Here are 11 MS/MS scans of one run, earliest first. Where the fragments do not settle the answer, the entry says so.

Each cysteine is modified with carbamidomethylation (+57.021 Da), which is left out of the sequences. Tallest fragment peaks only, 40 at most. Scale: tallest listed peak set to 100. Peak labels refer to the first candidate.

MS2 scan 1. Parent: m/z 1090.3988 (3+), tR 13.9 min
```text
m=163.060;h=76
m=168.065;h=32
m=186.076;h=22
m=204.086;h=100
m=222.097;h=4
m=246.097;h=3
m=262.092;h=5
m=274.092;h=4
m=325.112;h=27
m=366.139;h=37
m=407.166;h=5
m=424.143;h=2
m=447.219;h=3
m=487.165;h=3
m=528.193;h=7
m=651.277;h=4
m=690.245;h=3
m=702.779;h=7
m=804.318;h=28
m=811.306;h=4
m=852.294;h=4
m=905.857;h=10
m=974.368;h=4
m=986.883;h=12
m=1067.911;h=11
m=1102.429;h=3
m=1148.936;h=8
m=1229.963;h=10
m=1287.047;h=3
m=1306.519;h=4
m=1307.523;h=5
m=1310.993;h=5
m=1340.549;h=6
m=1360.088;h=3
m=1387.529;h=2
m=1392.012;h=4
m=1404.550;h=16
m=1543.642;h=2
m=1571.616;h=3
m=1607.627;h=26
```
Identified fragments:
447.22 → y4
651.28 → y6
974.37 → y8
1102.43 → y10
811.31 → b8
168.07 → HexNAc-2H2O oxonium
186.08 → HexNAc-H2O oxonium
204.09 → HexNAc oxonium
366.14 → HexHexNAc oxonium
528.19 → Hex2HexNAc oxonium
702.78 → Y0²⁺
804.32 → Y1²⁺
905.86 → Y2²⁺
986.88 → Y3²⁺
1067.91 → Y4²⁺
1148.94 → Y5²⁺
1404.55 → Y0
1607.63 → Y1
Candidate: NSTGAYCGM(+15.99)GENK plus an N-glycan near 1865 Da; its composition is open (confidence 90%)
Neutral mass: 3268.175 Da

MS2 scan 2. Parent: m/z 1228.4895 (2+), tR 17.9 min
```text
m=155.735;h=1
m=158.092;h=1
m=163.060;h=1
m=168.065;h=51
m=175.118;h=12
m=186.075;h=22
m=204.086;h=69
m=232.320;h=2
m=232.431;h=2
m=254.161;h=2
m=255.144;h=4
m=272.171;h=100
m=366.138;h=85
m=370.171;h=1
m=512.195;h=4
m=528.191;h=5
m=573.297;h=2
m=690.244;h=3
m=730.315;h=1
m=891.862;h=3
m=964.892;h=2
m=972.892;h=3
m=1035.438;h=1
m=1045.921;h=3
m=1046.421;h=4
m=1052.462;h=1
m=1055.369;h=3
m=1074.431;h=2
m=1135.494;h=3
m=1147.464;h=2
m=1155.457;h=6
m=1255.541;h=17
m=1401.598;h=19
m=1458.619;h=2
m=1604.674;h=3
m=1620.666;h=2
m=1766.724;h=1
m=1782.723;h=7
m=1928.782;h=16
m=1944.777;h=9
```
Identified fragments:
175.12 → y1
272.17 → y2
573.30 → y5
158.09 → y1-NH3
254.16 → y2-H2O
255.14 → y2-NH3
370.17 → y3-NH3
168.07 → HexNAc-2H2O oxonium
186.08 → HexNAc-H2O oxonium
204.09 → HexNAc oxonium
366.14 → HexHexNAc oxonium
512.20 → HexHexNAcFuc oxonium
528.19 → Hex2HexNAc oxonium
891.86 → Y4²⁺
972.89 → Y5²⁺
1052.46 → Y0
1255.54 → Y1
1401.60 → Y1+Fuc
1458.62 → Y2
1604.67 → Y2+Fuc
1620.67 → Y3
1782.72 → Y4
1944.78 → Y5
Candidate: SYN(+1403.51)DSVDPR (confidence 90%)
Molecular formula: C97H154N16O57; Precursor error: +0.0 ppm; Neutral mass: 2454.964 Da; Order not fixed by the main ion series: S1-D4, S5-D7

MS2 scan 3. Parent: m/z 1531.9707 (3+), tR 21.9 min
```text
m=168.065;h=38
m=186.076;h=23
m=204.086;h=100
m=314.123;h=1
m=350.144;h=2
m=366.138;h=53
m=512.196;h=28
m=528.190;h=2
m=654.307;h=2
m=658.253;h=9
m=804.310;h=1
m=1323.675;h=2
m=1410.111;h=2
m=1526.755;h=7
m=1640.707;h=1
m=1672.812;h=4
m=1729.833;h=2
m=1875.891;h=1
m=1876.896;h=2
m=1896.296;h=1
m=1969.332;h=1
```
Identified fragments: nothing assigned
Candidate: not identified
Neutral mass: 4592.890 Da

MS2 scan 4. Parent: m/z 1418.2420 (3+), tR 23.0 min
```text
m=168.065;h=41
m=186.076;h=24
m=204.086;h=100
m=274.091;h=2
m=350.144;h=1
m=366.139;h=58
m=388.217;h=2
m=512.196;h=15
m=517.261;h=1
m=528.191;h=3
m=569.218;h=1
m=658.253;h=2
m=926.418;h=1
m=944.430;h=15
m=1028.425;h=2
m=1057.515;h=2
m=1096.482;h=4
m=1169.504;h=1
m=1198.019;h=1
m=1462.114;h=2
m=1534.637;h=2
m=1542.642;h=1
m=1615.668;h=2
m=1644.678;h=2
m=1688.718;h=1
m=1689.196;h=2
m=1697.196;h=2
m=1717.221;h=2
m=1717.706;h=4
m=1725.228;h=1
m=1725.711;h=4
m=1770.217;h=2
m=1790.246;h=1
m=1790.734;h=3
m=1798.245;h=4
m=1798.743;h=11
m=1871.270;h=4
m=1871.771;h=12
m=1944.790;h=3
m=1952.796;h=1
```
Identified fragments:
388.22 → y4
517.26 → y5
944.43 → y9
1057.52 → y10
926.42 → y9-H2O
1028.43 → b9-NH3
168.07 → HexNAc-2H2O oxonium
186.08 → HexNAc-H2O oxonium
204.09 → HexNAc oxonium
366.14 → HexHexNAc oxonium
512.20 → HexHexNAcFuc oxonium
528.19 → Hex2HexNAc oxonium
1096.48 → Y1²⁺
1169.50 → Y1+Fuc²⁺
1198.02 → Y2²⁺
Candidate: WNNTGCQALPSQDEGPSK carrying about 2264 Da of N-glycan of unsettled composition (confidence 90%)
Neutral mass: 4251.704 Da

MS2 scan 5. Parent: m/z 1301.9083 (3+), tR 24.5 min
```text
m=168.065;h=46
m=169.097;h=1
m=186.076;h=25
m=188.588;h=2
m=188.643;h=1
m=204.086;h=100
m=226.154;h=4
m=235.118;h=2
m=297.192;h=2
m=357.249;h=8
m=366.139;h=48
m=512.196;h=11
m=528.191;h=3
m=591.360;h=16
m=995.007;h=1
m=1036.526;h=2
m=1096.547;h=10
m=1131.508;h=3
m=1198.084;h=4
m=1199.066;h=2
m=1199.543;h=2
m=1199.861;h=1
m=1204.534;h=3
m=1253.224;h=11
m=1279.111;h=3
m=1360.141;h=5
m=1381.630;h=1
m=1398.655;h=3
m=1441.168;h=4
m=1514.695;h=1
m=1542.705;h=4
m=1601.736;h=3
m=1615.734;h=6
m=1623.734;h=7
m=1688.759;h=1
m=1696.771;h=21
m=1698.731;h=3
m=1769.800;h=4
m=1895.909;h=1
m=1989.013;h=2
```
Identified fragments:
357.25 → y3
591.36 → y5
169.10 → b2
297.19 → b3
1398.66 → b13
1381.63 → b13-NH3
1615.73 → b15-NH3
168.07 → HexNAc-2H2O oxonium
186.08 → HexNAc-H2O oxonium
204.09 → HexNAc oxonium
366.14 → HexHexNAc oxonium
512.20 → HexHexNAcFuc oxonium
528.19 → Hex2HexNAc oxonium
995.01 → Y0²⁺
1096.55 → Y1²⁺
1198.08 → Y2²⁺
1279.11 → Y3²⁺
1360.14 → Y4²⁺
1441.17 → Y5²⁺
1989.01 → Y0
226.15 → internal PK
235.12 → internal PH
Candidate: APKPVEMVENSTDPHPIK, glycosylated (about 1915 Da of glycan, composition uncertain) (confidence 90%)
Neutral mass: 3902.703 Da

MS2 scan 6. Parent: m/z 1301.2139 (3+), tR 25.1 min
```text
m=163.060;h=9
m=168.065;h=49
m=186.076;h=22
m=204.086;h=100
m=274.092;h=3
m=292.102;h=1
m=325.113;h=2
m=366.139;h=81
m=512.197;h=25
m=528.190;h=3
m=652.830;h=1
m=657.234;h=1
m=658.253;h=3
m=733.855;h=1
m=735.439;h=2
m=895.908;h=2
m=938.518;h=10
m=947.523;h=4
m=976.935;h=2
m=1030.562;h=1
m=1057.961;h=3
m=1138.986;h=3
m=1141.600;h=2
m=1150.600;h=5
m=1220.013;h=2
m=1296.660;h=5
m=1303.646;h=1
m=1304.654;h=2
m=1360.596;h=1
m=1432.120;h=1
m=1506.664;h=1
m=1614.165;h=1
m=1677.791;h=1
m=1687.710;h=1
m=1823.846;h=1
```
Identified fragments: nothing assigned
Candidate: none found
Neutral mass: 3900.620 Da

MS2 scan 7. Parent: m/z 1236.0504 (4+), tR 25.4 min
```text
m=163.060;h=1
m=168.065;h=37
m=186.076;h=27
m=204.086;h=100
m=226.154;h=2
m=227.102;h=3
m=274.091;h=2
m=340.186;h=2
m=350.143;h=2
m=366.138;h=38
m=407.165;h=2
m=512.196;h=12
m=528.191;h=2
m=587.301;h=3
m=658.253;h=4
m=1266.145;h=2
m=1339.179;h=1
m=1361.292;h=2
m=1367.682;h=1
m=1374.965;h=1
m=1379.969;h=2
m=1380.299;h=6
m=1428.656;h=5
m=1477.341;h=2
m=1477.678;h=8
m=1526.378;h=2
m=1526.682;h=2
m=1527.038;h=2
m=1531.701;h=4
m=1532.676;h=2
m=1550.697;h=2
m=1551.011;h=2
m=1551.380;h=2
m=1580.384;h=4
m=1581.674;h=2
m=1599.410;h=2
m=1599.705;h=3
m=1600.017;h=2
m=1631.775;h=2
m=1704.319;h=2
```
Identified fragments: nothing assigned
Candidate: no peptide assigned
Neutral mass: 4940.172 Da

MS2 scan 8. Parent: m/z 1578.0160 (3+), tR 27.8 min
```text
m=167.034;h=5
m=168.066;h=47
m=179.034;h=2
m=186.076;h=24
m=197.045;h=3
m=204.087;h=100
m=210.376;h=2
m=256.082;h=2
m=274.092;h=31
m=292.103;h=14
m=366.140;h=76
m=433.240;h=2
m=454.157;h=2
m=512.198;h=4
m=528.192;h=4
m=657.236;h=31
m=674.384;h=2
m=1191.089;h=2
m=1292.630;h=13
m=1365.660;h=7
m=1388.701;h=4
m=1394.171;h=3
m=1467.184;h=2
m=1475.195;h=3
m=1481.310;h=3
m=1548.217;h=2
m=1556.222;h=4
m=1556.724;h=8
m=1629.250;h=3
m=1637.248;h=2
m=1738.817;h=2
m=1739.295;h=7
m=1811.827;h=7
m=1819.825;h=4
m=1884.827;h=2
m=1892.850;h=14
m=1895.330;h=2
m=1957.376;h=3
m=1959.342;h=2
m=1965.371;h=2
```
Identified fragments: nothing assigned
Candidate: unidentified
Neutral mass: 4731.026 Da

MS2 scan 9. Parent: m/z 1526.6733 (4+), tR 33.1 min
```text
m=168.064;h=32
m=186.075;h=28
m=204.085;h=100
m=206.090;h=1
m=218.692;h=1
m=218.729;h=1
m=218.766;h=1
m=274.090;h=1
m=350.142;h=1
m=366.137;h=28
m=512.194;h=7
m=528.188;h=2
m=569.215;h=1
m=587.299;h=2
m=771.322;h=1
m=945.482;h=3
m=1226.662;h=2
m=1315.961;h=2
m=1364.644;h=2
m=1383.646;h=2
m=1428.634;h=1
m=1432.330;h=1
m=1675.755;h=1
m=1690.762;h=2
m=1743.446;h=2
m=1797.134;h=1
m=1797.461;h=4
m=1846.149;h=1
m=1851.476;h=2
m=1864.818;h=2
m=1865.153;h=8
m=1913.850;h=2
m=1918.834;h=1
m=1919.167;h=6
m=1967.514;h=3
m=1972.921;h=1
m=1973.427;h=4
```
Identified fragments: nothing assigned
Candidate: unassigned
Neutral mass: 6102.664 Da

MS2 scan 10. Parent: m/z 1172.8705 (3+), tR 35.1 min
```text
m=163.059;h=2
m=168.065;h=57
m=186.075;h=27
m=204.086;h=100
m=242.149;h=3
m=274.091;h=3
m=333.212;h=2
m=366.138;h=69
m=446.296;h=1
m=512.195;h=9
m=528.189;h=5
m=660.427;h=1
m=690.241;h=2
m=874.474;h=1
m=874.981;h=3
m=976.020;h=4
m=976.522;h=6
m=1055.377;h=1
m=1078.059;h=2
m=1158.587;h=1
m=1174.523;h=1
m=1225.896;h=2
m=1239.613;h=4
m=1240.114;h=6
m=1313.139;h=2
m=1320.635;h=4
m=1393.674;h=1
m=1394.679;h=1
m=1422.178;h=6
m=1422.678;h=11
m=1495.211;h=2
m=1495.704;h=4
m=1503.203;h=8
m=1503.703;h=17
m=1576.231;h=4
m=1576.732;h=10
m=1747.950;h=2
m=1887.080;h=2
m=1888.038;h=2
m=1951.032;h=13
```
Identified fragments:
333.21 → y3
446.30 → y4
660.43 → y6
242.15 → b2
168.07 → HexNAc-2H2O oxonium
186.08 → HexNAc-H2O oxonium
204.09 → HexNAc oxonium
366.14 → HexHexNAc oxonium
512.20 → HexHexNAcFuc oxonium
528.19 → Hex2HexNAc oxonium
874.47 → Y0²⁺
976.02 → Y1²⁺
1158.59 → Y3²⁺
1239.61 → Y4²⁺
1320.64 → Y5²⁺
1747.95 → Y0
1951.03 → Y1
874.98 → Y0²⁺ M+1
976.52 → Y1²⁺ M+1
1240.11 → Y4²⁺ M+1
Candidate: LQLSNGNM(+15.99)TLTLLSVK with an N-glycan of about 1769 Da, composition not settled (confidence 90%)
Neutral mass: 3515.590 Da

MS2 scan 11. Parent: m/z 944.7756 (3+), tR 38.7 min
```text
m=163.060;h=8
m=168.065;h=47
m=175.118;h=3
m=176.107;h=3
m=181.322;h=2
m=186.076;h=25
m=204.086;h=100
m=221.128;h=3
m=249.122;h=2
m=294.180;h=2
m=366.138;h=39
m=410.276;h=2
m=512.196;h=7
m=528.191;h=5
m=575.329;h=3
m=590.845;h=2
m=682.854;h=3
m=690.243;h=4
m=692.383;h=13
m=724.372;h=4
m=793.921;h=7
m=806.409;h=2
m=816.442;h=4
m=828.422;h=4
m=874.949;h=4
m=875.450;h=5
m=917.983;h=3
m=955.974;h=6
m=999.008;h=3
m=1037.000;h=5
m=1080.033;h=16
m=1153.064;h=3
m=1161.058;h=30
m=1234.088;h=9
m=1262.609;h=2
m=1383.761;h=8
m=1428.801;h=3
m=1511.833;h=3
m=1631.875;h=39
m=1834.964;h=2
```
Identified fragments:
175.12 → y1
575.33 → y4
590.85 → y10²⁺
249.12 → b2
221.13 → a2
168.07 → HexNAc-2H2O oxonium
186.08 → HexNAc-H2O oxonium
204.09 → HexNAc oxonium
366.14 → HexHexNAc oxonium
512.20 → HexHexNAcFuc oxonium
528.19 → Hex2HexNAc oxonium
816.44 → Y1²⁺
917.98 → Y2²⁺
999.01 → Y3²⁺
1080.03 → Y4²⁺
1161.06 → Y5²⁺
1428.80 → Y0
1631.88 → Y1
1834.96 → Y2
294.18 → internal PPV
Candidate: FTPPVVN(+1403.51)VTWLR (confidence 90%)
Molecular formula: C123H194N20O55; Precursor error: +1.8 ppm; Neutral mass: 2831.305 Da; Order not fixed by the main ion series: F1-T2, P3-V8, T9-L11

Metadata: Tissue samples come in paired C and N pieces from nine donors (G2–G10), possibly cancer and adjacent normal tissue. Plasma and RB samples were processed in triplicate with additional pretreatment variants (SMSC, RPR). The digestion used trypsin. Fragment ions were generated by HCD.